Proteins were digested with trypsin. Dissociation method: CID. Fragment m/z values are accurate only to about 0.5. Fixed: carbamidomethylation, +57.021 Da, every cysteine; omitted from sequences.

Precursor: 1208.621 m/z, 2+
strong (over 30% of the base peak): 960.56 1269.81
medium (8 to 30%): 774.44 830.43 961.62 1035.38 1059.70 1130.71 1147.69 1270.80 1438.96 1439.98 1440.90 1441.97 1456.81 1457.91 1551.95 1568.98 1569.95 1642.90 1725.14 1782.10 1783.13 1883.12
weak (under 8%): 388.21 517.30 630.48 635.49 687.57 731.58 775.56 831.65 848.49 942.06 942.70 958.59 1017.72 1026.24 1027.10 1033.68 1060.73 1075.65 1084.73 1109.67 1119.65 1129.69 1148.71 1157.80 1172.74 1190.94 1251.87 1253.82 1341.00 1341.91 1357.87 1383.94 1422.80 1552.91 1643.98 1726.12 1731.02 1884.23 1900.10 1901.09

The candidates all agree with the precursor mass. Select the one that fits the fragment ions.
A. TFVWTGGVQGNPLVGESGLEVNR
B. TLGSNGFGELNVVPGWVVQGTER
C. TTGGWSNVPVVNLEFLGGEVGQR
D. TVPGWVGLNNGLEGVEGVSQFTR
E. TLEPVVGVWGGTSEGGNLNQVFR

A. Number of matched b and y ions: 27 for A, 2 for B, 1 for C, 2 for D and 1 for E.

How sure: 99%
What each peak is: 388.21 is y3, 517.30 is y4, 630.48 is y5, 635.49 is b5, 687.57 is y6, 731.58 is b7-18, 774.44 is y7, 775.56 is y7+i, 830.43 is b8-18, 848.49 is b8, 942.06 is y19(2+), 958.59 is b9-18, 960.56 is y9, 961.62 is y9+i, 1033.68 is b10, 1035.38 is y20(2+), 1059.70 is y10, 1060.73 is y10+i, 1084.73 is y21(2+), 1119.65 is a11, 1129.69 is b11-18, 1130.71 is b11-17, 1147.69 is b11, 1148.71 is b11+i, 1172.74 is y11, 1251.87 is y12-18, 1269.81 is y12, 1270.80 is y12+i, 1357.87 is b13, 1383.94 is y13, 1422.80 is y14-18, 1438.96 is b14-18, 1439.98 is b14-17, 1440.90 is y14, 1441.97 is y14+i, 1456.81 is b14, 1457.91 is b14+i, 1551.95 is y15-17, 1552.91 is y15-17+i, 1568.98 is y15, 1569.95 is y15+i, 1642.90 is b16, 1643.98 is b16+i, 1725.14 is y17, 1726.12 is y17+i, 1782.10 is y18, 1783.13 is y18+i, 1883.12 is y19, 1884.23 is y19+i, 1900.10 is b19, 1901.09 is b19+i